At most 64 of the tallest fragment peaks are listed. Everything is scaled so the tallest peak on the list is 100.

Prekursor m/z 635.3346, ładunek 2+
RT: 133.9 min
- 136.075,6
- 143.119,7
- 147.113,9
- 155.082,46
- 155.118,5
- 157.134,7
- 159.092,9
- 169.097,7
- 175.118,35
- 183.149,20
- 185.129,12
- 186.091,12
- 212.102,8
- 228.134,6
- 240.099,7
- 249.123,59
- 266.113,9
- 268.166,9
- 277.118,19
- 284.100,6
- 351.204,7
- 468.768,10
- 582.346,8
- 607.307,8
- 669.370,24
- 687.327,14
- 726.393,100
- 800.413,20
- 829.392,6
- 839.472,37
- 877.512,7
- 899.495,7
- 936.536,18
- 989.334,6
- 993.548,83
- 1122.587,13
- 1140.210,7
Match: FEGPLGSFFLR
Conf.: 99%
PTMs: none
Chemical formula: C62H88N14O15
Bonds covered: 7 of 10
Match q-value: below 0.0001
Source protein: Ferredoxin:Oxidoreductase FAD/NAD(P)-binding:Oxidoreductase FAD-binding region (Rmet_2861, Q1LJE2)
Location: 196-206
Organism: Cupriavidus metallidurans
Measured neutral mass: 1268.655 Da
Residues the ladder does not order: S7-L10
Peak identities: int GP = 155.08; y1 = 175.12; a2 = 249.12; int GPL = 268.17; b2 = 277.12; y8 2+ = 468.77; y5 = 669.37; y6 = 726.39; y7 = 839.47; y8 = 936.54; y9 = 993.55; y10 = 1122.59

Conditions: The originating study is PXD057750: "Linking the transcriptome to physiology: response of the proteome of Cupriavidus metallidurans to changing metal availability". The sample was prepared from Cupriavidus metallidurans CH34. Conditions of this sample: medium: Tris-buffered mineral salt medium with sodium gluconate. Enzyme used for proteolysis: trypsin. Precursors were fragmented using HCD; instrument: Orbitrap Exploris 480.